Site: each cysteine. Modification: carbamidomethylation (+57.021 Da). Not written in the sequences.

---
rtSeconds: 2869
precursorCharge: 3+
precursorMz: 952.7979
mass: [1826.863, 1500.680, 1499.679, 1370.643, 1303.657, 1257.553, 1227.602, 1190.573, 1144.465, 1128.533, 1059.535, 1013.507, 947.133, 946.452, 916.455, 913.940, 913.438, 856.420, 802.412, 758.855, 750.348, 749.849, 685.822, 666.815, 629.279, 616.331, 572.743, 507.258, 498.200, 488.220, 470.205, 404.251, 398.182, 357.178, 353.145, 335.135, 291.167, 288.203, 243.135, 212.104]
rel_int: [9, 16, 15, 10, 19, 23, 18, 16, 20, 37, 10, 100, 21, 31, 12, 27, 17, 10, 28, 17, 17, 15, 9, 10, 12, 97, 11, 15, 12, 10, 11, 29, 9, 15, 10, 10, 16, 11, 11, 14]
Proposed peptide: QGPSYQNDRDLIELVDPNWPDLGSK (0.90)
PTMs: none | Molecular formula: C125H190N34O43 | Calculated mass: 2855.3726 Da | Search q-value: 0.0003 | Neutral mass: 2855.372 Da | Stretches of unproven order: Q1-E13, P20-D21, G23-K25
Ion assignments: 212.10 = int PN; 243.14 = int IE; 291.17 = y3; 353.15 = b4-NH3; 398.18 = int PNW; 404.25 = y4; 507.26 = y9++; 572.74 = b10-NH3++; 616.33 = y6; 629.28 = b11-NH3++; 685.82 = b12-NH3++; 749.85 = b13-H2O++; 750.35 = b13-NH3++; 758.86 = b13++; 802.41 = y7; 856.42 = b15-NH3++; 913.44 = b16-H2O++; 913.94 = b16-NH3++; 916.46 = y8; 947.13 = p-NH3+++; 1013.51 = y9; 1128.53 = y10; 1144.47 = b10-NH3; 1227.60 = y11; 1257.55 = b11-NH3; 1370.64 = b12-NH3; 1499.68 = b13-NH3; 1500.68 = b13-NH3 iso1; 1826.86 = b16-NH3

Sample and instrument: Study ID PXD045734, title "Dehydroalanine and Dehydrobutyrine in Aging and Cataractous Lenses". In terms of species, the sample is from Homo sapiens. The sample: material: lens fiber cells; extract: urea-insoluble fraction. The digesting enzyme was trypsin. The spectra come from Q Exactive, and fragmentation was by HCD.